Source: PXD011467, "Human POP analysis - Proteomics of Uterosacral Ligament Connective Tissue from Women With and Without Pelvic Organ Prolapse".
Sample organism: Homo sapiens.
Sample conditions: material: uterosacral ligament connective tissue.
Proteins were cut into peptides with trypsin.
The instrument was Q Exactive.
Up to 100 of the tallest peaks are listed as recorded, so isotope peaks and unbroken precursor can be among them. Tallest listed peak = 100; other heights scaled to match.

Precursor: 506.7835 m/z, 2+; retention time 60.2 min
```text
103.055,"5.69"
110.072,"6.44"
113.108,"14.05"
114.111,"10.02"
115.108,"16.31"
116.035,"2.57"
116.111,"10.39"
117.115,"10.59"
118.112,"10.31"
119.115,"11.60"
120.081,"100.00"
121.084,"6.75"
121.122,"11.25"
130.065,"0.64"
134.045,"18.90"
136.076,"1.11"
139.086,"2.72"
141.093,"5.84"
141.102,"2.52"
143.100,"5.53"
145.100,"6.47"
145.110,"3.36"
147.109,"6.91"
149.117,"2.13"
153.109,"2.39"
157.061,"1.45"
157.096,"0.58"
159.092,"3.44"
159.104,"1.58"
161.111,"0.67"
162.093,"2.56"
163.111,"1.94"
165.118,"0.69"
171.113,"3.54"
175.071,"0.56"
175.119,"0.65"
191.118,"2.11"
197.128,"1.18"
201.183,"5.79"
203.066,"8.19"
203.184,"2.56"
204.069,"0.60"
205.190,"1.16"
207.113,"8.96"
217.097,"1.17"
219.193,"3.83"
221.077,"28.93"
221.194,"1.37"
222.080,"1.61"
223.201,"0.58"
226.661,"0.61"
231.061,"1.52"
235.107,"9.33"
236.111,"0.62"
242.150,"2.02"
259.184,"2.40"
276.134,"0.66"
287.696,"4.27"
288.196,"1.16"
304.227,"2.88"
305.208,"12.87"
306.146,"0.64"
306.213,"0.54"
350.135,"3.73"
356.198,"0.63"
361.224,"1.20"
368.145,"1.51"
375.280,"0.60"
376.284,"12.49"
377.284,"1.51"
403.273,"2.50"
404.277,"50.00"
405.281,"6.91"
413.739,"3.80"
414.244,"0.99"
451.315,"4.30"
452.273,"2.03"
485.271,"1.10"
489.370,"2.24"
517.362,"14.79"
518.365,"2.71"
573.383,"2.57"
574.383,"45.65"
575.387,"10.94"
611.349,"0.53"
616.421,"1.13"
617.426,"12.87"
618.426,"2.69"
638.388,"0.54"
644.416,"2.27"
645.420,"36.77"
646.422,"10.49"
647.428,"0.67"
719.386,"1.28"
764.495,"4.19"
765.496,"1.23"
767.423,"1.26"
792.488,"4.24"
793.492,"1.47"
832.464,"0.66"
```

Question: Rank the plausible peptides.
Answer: (itraq8)-VLGAFSD
Assignment confidence: 98%

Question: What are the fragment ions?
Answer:
134.045 → y1
221.077 → y2
368.145 → y3
404.277 → b1
517.362 → b2
574.383 → b3
645.420 → b4
792.488 → b5
116.035 → y1-H2O
203.066 → y2-H2O
350.135 → y3-H2O
376.284 → a1
489.370 → a2
617.426 → a4
764.495 → a5
171.113 → int. LG
207.113 → int. FS-CO
217.097 → int. FS-H2O
235.107 → int. FS
242.150 → int. LGA
276.134 → int. GAF
306.146 → int. AFS
305.208 → intact tag
113.108 → tag reporter
114.111 → tag reporter
115.108 → tag reporter
116.111 → tag reporter
117.115 → tag reporter
118.112 → tag reporter
119.115 → tag reporter
121.122 → tag reporter
204.069 → y2-H2O iso1
222.080 → y2 iso1
236.111 → int. FS iso1
306.213 → intact tag iso1
377.284 → a1 iso1
405.281 → b1 iso1
518.365 → b2 iso1
575.387 → b3 iso1
618.426 → a4 iso1
646.422 → b4 iso1
647.428 → b4 iso2
765.496 → a5 iso1
793.492 → b5 iso1

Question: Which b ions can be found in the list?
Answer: b1, b2, b3, b4 and b5.

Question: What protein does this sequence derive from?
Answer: Hemoglobin subunit delta (HBD, P02042), residues 68 to 74; the same sequence is also encoded elsewhere (other genes: 1).